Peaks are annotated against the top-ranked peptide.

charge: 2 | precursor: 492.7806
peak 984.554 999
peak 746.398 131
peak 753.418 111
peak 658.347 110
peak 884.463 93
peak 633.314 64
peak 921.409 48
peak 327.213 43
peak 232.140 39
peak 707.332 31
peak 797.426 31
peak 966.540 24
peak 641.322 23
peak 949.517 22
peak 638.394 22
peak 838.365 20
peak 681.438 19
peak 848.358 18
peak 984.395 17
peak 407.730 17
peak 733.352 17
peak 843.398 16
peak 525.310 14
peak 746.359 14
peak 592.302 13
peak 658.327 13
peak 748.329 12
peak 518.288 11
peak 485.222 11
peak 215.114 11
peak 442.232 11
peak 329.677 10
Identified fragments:
* 984.554 = p
* 753.418 = b7
* 658.347 = y6
* 327.213 = b3
* 232.140 = y2
* 797.426 = y7-NH3
* 641.322 = y6-NH3
* 638.394 = b6
* 407.730 = y7²⁺
* 525.310 = b5
* 215.114 = y2-NH3
* 442.232 = y4-H2O
* 329.677 = y6²⁺
Likeliest peptide: GIRPTIDGR
Est. probability: 99%
Explained intensity: 71%
Bonds covered: 5 of 8
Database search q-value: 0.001
From protein: L-fucose isomerase (fucI, B2UN39)
Taxon: Akkermansia muciniphila
Observed mass: 983.547 Da
Cleavage: one end was not made by the enzyme

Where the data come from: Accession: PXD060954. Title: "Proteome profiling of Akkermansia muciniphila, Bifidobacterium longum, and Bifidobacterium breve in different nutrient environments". Taxonomy: Akkermansia muciniphila ATCC BAA-835. The sample: strain: ATCC BAA-835; treatment: monoculture; medium: BHI base medium; material: cell pellet; time: 24 h. The proteins had been digested by trypsin. Instrument | timsTOF Pro.